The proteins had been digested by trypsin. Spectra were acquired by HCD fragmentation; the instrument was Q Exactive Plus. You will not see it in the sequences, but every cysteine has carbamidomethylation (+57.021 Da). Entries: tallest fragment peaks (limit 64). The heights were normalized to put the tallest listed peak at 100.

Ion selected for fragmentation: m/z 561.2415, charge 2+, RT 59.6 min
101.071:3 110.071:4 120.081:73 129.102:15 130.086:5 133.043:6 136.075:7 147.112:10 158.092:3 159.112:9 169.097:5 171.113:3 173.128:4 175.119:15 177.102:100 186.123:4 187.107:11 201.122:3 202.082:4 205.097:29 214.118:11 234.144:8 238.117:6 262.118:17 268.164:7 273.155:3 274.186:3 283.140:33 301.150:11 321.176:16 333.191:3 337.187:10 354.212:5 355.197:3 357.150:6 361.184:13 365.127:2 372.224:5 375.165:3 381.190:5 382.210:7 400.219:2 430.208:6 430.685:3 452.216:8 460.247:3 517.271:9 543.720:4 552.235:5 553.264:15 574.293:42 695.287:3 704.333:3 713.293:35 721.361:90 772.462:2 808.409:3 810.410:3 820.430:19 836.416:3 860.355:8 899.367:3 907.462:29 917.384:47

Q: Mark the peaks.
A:
y1 +K	147.112
y2 +S	234.144
y3 +S	321.176
y4 +M	452.216
y5 +T	553.264
y6 +C	713.293
y6 2+	357.150
y7 +F	860.355
y7 2+	430.685
y8 +G	917.384
b2 +GF	205.097
b3 +G	262.118
y1-H2O	129.102
y1-NH3	130.086
y6-H2O	695.287
y8-H2O	899.367
a2	177.102
parent-H2O 2+	552.235
int GFC	365.127
imm. F	120.081
imm. C(cam)	133.043

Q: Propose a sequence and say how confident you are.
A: {"GFGFCTMSSK": "99%"}

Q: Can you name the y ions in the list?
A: y1, y2, y3, y4, y5, y6, y7 and y8.